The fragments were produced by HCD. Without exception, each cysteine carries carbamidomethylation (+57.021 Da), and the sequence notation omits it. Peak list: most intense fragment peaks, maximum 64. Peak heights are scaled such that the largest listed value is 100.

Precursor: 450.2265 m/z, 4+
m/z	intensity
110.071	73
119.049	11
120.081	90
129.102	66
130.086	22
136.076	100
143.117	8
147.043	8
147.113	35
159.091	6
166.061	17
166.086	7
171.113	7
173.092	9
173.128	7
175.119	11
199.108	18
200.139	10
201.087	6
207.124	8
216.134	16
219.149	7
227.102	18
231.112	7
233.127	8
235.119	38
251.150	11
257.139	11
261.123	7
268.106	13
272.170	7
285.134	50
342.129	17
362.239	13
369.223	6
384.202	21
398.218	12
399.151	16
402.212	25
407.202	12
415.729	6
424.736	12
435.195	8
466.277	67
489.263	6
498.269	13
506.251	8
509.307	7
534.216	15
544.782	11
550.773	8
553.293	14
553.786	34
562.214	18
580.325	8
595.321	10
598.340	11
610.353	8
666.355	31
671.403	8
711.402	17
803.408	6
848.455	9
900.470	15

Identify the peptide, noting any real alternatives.
YPEDGLQFHTTFSKK
Estimated probability: 99%
Also possible: -

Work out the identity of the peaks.
110.071 -> Imm-H | 120.081 -> Imm-F | 129.102 -> y1-H2O | 130.086 -> y1-NH3 | 136.076 -> Imm-Y | 143.117 -> internal GL-CO | 147.113 -> y1 | 171.113 -> internal GL | 199.108 -> internal PE-CO | 216.134 -> internal SK | 227.102 -> internal PE | 233.127 -> a2 | 257.139 -> internal FH-CO | 261.123 -> b2 | 285.134 -> internal FH | 342.129 -> internal PED | 362.239 -> y3 | 399.151 -> internal PEDG | 415.729 -> y7-H2O++ | 424.736 -> y7++ | 489.263 -> y8-H2O++ | 498.269 -> y8++ | 509.307 -> y4 | 534.216 -> a5 | 553.293 -> y9-H2O++ | 553.786 -> y9-NH3++ | 562.214 -> b5 | 610.353 -> y5 | 711.402 -> y6 | 848.455 -> y7

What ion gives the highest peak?
m/z 136.076 is assigned as Imm-Y, that is, the immonium ion of tyrosine.

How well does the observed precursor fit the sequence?
theoretical_mz=450.2256; error=+2.0 ppm.